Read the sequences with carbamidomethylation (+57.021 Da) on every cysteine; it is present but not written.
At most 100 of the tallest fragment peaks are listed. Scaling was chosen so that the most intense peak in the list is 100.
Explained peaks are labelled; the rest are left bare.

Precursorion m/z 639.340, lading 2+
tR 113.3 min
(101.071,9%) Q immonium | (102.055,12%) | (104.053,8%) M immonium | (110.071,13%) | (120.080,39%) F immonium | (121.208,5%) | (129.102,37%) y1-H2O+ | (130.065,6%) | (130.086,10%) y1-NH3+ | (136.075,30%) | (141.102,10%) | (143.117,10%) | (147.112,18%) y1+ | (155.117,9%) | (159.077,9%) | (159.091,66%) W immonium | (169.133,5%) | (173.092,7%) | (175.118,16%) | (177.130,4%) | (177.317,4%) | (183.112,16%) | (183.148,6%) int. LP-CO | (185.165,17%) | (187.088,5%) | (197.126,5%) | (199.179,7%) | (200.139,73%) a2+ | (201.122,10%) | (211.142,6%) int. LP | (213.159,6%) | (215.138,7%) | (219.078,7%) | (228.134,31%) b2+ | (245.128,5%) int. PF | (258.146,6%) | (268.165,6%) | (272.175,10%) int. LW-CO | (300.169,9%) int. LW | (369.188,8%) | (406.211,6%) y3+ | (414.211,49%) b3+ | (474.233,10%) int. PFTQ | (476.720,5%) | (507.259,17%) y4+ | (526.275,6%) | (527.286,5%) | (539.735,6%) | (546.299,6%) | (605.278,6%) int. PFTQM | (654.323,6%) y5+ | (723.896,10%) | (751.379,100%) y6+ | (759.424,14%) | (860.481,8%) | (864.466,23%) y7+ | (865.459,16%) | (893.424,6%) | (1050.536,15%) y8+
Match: NLWLPFTQMK (0.99)
PTMs: none
Formula: C61H92N14O14S
Theoretical neutral mass: 1276.6638 Da
Intensity explained: 64%
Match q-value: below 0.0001
From protein: Adenosylmethionine-8-amino-7-oxononanoate aminotransferase (bioA, A0ABM5M0F2)
Position in protein: 11-20
Species: Bacillus atrophaeus
Neutral mass: 1276.665 Da

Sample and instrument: Sample organism: Bacillus atrophaeus ATCC 9372. The sample: strain: ATCC 9372; material: spores; extract: SDS-PAGE single band, trypsin digest. Proteins were digested with trypsin. For these measurements the instrument was Q Exactive HF.